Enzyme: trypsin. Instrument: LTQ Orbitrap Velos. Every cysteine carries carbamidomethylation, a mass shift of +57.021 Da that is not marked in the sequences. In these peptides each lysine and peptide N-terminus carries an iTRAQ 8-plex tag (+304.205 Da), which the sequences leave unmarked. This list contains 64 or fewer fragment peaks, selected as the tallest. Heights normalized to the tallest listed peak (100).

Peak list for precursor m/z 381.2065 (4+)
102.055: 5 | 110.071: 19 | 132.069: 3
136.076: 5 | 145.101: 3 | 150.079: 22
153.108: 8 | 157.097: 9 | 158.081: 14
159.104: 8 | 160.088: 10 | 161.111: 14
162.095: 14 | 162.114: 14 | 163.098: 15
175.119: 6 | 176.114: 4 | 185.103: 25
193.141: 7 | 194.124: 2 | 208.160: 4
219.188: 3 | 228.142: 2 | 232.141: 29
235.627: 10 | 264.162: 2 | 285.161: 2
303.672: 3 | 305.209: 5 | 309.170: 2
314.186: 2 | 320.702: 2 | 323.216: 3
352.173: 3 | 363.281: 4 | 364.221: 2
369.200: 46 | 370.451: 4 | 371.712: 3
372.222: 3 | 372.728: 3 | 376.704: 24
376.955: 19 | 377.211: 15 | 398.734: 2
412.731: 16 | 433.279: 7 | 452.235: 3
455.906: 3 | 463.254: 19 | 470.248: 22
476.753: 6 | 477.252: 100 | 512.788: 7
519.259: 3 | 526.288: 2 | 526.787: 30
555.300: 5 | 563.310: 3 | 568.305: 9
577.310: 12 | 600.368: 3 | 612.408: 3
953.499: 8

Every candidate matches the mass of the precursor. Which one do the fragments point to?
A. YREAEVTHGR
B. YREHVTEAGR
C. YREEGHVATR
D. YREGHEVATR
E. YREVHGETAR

Candidate A. How many b and y ions match? 13 for A, 3 for B, 3 for C, 2 for D and 2 for E.

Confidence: 0.99
Peak assignments:
175.119: y1 +R
232.141: y2 +G
369.200: y3 +H
185.103: y3^2
470.248: y4 +T
235.627: y4^2
285.161: y5^2 +V
377.211: b3^2 +YRE
412.731: b4^2 +A
953.499: b5 +E
477.252: b5^2
526.787: b6^2 +V
577.310: b7^2 +T
352.173: y3-NH3
452.235: y4-H2O
519.259: y9-NH3^2
568.305: b7-H2O^2
376.704: p-H2O^4
102.055: E immonium
110.071: H immonium
136.076: Y immonium
376.955: p-H2O^4 13C